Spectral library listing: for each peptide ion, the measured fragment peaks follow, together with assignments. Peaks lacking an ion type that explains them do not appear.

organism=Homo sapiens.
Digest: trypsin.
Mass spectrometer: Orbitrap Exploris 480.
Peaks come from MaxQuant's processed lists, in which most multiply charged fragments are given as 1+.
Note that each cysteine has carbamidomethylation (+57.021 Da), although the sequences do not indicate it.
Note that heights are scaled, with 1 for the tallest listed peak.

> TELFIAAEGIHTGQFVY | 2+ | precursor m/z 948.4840
> 110.07 0.14 [imm(H)]
> 120.08 0.43 [imm(F)]
> 136.08 0.25 [imm(Y)]
> 185.13 0.14 [internal IA]
> 203.10 0.20 [a2]
> 231.10 0.79 [b2]
> 233.17 0.12 [internal LF-CO]
> 261.16 0.18 [internal LF]
> 326.17 0.13 [b3-H2O]
> 344.18 0.98 [b3]
> 385.21 0.15 [internal IAAE]
> 463.26 0.17 [a4]
> 491.25 0.56 [b4]
> 851.40 0.33 [y7]
> 1021.51 0.36 [y9]
> 1150.56 0.17 [y10]
> 1203.59 0.15 [y11-H2O]
> 1292.63 1.00 [y12]
> 1405.72 0.42 [y13]
> 1468.74 0.11 [b14]
> 1552.77 0.16 [y14]
Probability correct: 99%

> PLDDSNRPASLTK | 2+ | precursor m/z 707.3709
> 129.10 0.01 [y1-H2O]
> 130.09 0.01 [y1-NH3]
> 147.11 0.02 [y1]
> 183.15 0.04 [a2]
> 211.14 0.02 [b2]
> 248.16 0.03 [y2]
> 326.17 0.01 [b3]
> 441.20 0.02 [b4]
> 544.79 0.02 [y10^2]
> 616.37 0.01 [y6]
> 798.37 0.02 [b7]
> 966.46 0.01 [b9]
> 973.54 0.03 [y9]
> 1053.50 0.03 [b10]
> 1088.57 0.02 [y10]
> 1138.59 0.03 [a11]
> 1148.57 0.01 [b11-H2O]
> 1166.58 0.06 [b11]
> 1185.58 0.01 [y11-H2O]
> 1203.59 0.09 [y11]
> 1249.61 0.02 [b12-H2O]
> 1267.63 0.04 [b12]
> 1316.68 0.05 [y12]
> 1413.73 1.00 [prec]
Probability correct: 99%